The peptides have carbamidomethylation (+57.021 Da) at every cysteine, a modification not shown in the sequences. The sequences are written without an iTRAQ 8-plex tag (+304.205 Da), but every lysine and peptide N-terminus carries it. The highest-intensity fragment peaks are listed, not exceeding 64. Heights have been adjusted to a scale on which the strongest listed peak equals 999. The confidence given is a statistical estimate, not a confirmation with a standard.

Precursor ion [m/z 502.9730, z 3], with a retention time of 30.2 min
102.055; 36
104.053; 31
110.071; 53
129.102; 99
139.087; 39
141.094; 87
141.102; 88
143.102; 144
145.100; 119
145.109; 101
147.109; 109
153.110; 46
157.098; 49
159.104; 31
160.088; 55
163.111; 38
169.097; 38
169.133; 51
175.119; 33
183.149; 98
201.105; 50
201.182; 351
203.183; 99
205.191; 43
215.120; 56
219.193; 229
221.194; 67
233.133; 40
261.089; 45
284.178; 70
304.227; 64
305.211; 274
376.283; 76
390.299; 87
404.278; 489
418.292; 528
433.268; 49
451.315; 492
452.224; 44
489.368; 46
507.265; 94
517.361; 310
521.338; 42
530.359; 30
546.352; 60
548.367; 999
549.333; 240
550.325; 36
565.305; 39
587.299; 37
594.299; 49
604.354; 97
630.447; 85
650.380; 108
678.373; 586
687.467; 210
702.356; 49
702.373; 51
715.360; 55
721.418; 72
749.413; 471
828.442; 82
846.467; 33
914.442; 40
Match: IMEAPIPK [99%]
Mods: only the fixed ones | Elemental formula: C55[13C]14H119N15[15N]2O17S | Monoisotopic mass: 1505.9101 Da | Bonds covered: 7 of 7
Fragment assignments:
102.055; 36 [imm(E)]
104.053; 31 [imm(M)]
110.071; 53 [?]
129.102; 99 [?]
139.087; 39 [?]
141.094; 87 [?]
141.102; 88 [AP-CO internal]
143.102; 144 [?]
145.100; 119 [?]
145.109; 101 [?]
147.109; 109 [?]
153.110; 46 [?]
157.098; 49 [?]
159.104; 31 [?]
160.088; 55 [?]
163.111; 38 [?]
169.097; 38 [AP internal]
169.133; 51 [?]
175.119; 33 [?]
183.149; 98 [?]
201.105; 50 [?]
201.182; 351 [?]
203.183; 99 [?]
205.191; 43 [?]
215.120; 56 [?]
219.193; 229 [?]
221.194; 67 [?]
233.133; 40 [?]
261.089; 45 [ME internal]
284.178; 70 [?]
304.227; 64 [?]
305.211; 274 [whole tag]
376.283; 76 [?]
390.299; 87 [a1]
404.278; 489 [?]
418.292; 528 [b1]
433.268; 49 [?]
451.315; 492 [y1]
452.224; 44 [?]
489.368; 46 [?]
507.265; 94 [?]
517.361; 310 [?]
521.338; 42 [a2]
530.359; 30 [y2-H2O]
546.352; 60 [?]
548.367; 999 [y2]
549.333; 240 [b2]
550.325; 36 [?]
565.305; 39 [?]
587.299; 37 [?]
594.299; 49 [?]
604.354; 97 [?]
630.447; 85 [?]
650.380; 108 [a3]
678.373; 586 [b3]
687.467; 210 [?]
702.356; 49 [?]
702.373; 51 [?]
715.360; 55 [?]
721.418; 72 [a4]
749.413; 471 [b4]
828.442; 82 [?]
846.467; 33 [b5]
914.442; 40 [?]

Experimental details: Species sampled: Mus musculus. Conditions of this sample: material: cultured fibroblast cells; time: 24 h treatment; medium: DMEM with 10% fetal bovine serum; mixed in run: normal NIH-3T3 and Ras-transformed NIH-3T3 cells treated with vehicle (DMSO), geldanamycin, PU-H71 or pochoxime A. Proteins were cut into peptides with trypsin. MS instrument: TripleTOF 5600.